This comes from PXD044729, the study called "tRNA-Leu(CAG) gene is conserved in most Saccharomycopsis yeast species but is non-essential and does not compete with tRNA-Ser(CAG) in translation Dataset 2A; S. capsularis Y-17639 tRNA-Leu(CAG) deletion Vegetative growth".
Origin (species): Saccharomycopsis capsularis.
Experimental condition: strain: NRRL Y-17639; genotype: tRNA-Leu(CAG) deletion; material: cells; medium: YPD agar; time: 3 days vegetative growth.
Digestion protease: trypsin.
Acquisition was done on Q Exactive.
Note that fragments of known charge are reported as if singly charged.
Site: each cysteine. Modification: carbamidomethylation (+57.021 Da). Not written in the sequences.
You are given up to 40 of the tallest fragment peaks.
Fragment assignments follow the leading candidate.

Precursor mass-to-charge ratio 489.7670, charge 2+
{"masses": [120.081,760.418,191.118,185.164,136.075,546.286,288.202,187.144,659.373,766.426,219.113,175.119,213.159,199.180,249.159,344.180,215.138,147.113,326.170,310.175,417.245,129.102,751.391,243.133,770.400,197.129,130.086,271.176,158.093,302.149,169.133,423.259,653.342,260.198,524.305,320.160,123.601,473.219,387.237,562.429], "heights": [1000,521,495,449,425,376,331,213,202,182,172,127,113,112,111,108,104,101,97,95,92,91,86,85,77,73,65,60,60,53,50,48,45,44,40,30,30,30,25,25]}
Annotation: 120.08 = imm. F, 158.09 = y1-NH3, 175.12 = y1, 187.14 = TI-CO internal, 191.12 = a2, 197.13 = TI-H2O internal, 215.14 = TI internal, 219.11 = b2, 243.13 = IE internal, 271.18 = y2-NH3, 288.20 = y2, 302.15 = b3-H2O, 320.16 = b3, 326.17 = TIE-H2O internal, 344.18 = TIE internal, 417.25 = y3, 546.29 = y4, 659.37 = y5, 760.42 = y6
Matches: {"AFTIEEIR": "99%"}
PTMs: none; Monoisotopic mass: 977.5182 Da; Bonds covered: 6 of 7; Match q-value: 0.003; Source protein: Elongation factor 2 (DASC09_040460, A0AAV5QQ82); Peptide ends: one end was not made by the enzyme